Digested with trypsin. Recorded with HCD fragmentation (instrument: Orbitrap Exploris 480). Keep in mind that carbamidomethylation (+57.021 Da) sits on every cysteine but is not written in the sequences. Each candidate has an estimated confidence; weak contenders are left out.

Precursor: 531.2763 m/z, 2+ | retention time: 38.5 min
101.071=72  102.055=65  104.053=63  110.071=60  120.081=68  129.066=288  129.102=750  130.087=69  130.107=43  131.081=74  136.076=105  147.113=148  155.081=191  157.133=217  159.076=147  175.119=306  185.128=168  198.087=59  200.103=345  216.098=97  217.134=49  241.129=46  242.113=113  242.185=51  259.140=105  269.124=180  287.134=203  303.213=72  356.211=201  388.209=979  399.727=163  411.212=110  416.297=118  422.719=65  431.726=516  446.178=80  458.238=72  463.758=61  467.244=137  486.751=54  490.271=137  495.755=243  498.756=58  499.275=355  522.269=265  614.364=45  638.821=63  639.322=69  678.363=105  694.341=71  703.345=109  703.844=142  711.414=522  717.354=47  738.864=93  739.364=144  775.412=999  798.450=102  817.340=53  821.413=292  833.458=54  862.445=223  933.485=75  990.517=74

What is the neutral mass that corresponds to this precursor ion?
The neutral mass is 1060.538 Da, from (m/z − 1.00728) × 2.

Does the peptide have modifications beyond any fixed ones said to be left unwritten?
Yes. Mods: oxidation on M6.

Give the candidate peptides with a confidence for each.
AGASPM(ox)DIKR (very high)

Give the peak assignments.
101.071 a2 | 104.053 imm. M | 129.066 b2 | 131.081 internal AS-CO | 159.076 internal AS | 175.119 y1 | 198.087 internal GAS-H2O | 200.103 b3 | 216.098 internal GAS | 242.185 internal IK | 259.140 a4 | 269.124 b4-H2O | 287.134 b4 | 303.213 y2 | 356.211 y6-CH4SO 2+ | 388.209 y6 2+ | 399.727 y7-CH4SO 2+ | 416.297 y3 | 422.719 y7-H2O 2+ | 431.726 y7 2+ | 458.238 y8-H2O 2+ | 463.758 y9-CH4SO 2+ | 467.244 y8 2+ | 486.751 y9-H2O 2+ | 495.755 y9 2+ | 499.275 precursor-CH4SO 2+ | 522.269 precursor-H2O 2+ | 614.364 y5-CH4SO | 678.363 y5 | 711.414 y6-CH4SO | 775.412 y6 | 798.450 y7-CH4SO | 862.445 y7 | 933.485 y8

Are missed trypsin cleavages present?
Total missed: 1 (after K9).

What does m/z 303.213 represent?
The signal at m/z 303.213 corresponds to y2, namely the last 2 residues (KR), charge 1+.

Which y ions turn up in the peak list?
y1, y2, y3, y5, y6, y7, y8 and y9.

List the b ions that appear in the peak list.
b2, b3 and b4.